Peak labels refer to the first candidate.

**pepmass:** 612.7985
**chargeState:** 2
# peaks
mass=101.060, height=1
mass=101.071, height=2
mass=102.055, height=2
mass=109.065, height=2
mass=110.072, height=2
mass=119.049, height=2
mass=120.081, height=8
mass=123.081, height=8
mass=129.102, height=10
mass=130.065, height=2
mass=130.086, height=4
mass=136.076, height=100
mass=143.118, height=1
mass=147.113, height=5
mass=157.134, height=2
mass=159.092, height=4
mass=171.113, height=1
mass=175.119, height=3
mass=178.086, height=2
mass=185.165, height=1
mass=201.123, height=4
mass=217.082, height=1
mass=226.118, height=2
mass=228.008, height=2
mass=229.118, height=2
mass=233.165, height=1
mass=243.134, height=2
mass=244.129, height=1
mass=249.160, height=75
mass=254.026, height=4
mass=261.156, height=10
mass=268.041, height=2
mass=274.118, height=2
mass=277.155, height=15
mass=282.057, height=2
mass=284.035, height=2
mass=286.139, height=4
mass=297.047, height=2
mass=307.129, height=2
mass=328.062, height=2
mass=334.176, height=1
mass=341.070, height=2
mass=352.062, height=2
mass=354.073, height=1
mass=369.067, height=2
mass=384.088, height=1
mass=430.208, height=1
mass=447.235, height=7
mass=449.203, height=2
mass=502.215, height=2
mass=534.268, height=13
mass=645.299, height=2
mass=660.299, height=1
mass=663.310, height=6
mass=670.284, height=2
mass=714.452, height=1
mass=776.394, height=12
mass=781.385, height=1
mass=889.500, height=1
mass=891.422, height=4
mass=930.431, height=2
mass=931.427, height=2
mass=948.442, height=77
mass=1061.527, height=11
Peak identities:
147.11	y1
261.16	y2
447.24	y3
534.27	y4
663.31	y5
776.39	y6
891.42	y7
948.44	y8
1061.53	y9
277.16	b2
334.18	b3
449.20	b4
129.10	y1-H2O
130.09	y1-NH3
244.13	y2-NH3
430.21	y3-NH3
645.30	y5-H2O
930.43	y8-H2O
249.16	a2
143.12	int. LG-CO
171.11	int. LG
201.12	int. DL-CO
217.08	int. ES
229.12	int. DL
243.13	int. LE
274.12	int. SW
286.14	int. LGD
102.06	imm(E)
136.08	imm(Y)
159.09	imm(W)
931.43	y8-H2O 13C
Plausible peptides:
1. YLGDLESWNK, probability 99%
PTMs: none
Chemical formula: C56H81N13O18
Precursor mass error: +0.2 ppm
Intensity explained: 84%
Bonds covered: 9 of 9
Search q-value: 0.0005
Precursor neutral mass: 1223.582 Da
Order taken from the database: none

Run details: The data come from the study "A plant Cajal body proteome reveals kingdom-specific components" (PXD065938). Sample from Nicotiana benthamiana. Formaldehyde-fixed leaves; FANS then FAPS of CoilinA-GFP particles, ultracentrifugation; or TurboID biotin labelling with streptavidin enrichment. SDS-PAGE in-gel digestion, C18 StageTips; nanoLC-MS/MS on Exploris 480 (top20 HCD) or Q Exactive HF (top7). Experimental condition: material: leaf; extract: streptavidin-enriched biotinylated proteins; treatment: biotin labelling; method: Q Exactive HF, top7; pooled peak list. Cleaved with trypsin. Fragment m/z values are singly charged equivalents where a charge could be assigned, and as recorded otherwise.